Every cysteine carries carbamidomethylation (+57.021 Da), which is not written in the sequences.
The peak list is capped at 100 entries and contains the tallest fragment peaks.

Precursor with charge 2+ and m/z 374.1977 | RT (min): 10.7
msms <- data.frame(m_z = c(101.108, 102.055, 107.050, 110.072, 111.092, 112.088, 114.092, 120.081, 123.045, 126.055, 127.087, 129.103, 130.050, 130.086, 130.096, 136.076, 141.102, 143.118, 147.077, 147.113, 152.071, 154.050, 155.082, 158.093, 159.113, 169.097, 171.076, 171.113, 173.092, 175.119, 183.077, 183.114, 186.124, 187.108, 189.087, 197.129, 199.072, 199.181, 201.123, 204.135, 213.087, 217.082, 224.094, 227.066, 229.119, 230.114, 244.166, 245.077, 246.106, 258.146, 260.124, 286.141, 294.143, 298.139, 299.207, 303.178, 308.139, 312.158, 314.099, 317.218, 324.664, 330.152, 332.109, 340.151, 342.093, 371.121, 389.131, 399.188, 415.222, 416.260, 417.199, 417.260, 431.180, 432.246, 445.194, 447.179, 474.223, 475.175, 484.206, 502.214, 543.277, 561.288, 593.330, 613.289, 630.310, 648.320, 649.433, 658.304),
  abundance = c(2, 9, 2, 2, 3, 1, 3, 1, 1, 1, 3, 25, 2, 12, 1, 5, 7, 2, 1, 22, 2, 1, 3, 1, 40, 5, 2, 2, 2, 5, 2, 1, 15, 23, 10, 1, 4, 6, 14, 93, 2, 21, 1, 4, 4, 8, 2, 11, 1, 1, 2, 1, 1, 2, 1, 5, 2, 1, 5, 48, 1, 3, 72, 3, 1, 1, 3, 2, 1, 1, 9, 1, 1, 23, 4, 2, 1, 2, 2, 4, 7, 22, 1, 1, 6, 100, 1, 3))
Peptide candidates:
- VSEDIGK (high, 99%)
PTMs: none
Chemical formula: C31H54N8O13
Matched intensity: 82%
Cleavages seen: 6 of 6
Order not fixed by the main ion series: none
Fragment annotation: 648.32 [y_6], 204.14 [y_2], 332.11 [internal SED], 317.22 [y_3], 159.11 [a_2], 129.10 [y_1-18], 187.11 [b_2], 432.25 [y_4], 561.29 [y_5], 147.11 [y_1], 217.08 [internal SE], 186.12 [y_2-18], 201.12 [internal DI-28], 130.09 [y_1-17], 245.08 [internal ED], 189.09 [internal SE-28], 102.06 [immonium E], 543.28 [y_5-18], 630.31 [y_6-18], 314.10 [internal SED-18], 169.10 [b_2-18], 445.19 [internal SEDI], 227.07 [internal ED-18], 199.07 [internal SE-18], 229.12 [internal DI], 171.11 [internal IG], 101.11 [immonium K], 143.12 [internal IG-28], 298.14 [b_3-18], 415.22 [y_4-17], 299.21 [y_3-18], 324.66 [y_6^2], 286.14 [internal DIG], 431.18 [b_4]

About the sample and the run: Proteins were proteolysed with trypsin. Spectra were recorded on Q Exactive HF using HCD fragmentation.